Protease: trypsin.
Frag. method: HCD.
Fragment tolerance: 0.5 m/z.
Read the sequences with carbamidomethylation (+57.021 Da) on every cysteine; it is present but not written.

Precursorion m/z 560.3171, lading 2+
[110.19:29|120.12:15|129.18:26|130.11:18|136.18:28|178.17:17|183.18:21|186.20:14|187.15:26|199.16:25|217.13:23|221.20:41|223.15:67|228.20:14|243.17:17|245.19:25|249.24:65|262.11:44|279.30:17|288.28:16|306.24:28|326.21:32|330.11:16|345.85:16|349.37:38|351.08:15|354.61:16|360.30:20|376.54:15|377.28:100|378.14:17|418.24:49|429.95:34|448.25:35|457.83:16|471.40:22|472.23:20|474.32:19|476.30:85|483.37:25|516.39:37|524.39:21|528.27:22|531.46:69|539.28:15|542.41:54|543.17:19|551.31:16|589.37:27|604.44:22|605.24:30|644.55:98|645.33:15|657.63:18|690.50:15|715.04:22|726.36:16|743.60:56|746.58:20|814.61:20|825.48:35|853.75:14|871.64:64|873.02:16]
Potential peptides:
  (pyro)-QHGAVILGVSR (99%)
Mods: cyclisation to pyroglutamate on the N-terminus
Formula: C49H82N16O14
Error: +0.0 ppm
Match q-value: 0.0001
Protein match: thioredoxin-dependent peroxiredoxin (DR_0846, Q9RW23)
Residues: 75-85
Taxon: Deinococcus radiodurans
Neutral mass: 1118.620 Da
Peaks accounted for:
[110.19:29 <imm. H>|120.12:15 <none>|129.18:26 <none>|130.11:18 <none>|136.18:28 <none>|178.17:17 <none>|183.18:21 <none>|186.20:14 <none>|187.15:26 <none>|199.16:25 <none>|217.13:23 <none>|221.20:41 <a2>|223.15:67 <none>|228.20:14 <none>|243.17:17 <none>|245.19:25 <y2-NH3>|249.24:65 <b2>|262.11:44 <y2>|279.30:17 <none>|288.28:16 <b3-H2O>|306.24:28 <b3>|326.21:32 <none>|330.11:16 <none>|345.85:16 <none>|349.37:38 <none>|351.08:15 <none>|354.61:16 <none>|360.30:20 <b4-NH3>|376.54:15 <none>|377.28:100 <b4>|378.14:17 <b4+i>|418.24:49 <y4>|429.95:34 <b9²⁺>|448.25:35 <none>|457.83:16 <none>|471.40:22 <none>|472.23:20 <none>|474.32:19 <none>|476.30:85 <b5>|483.37:25 <none>|516.39:37 <none>|524.39:21 <none>|528.27:22 <none>|531.46:69 <y5>|539.28:15 <none>|542.41:54 <none>|543.17:19 <none>|551.31:16 <parent-H2O²⁺>|589.37:27 <b6>|604.44:22 <none>|605.24:30 <none>|644.55:98 <y6>|645.33:15 <none>|657.63:18 <none>|690.50:15 <none>|715.04:22 <none>|726.36:16 <none>|743.60:56 <y7>|746.58:20 <none>|814.61:20 <y8>|825.48:35 <none>|853.75:14 <none>|871.64:64 <y9>|873.02:16 <none>]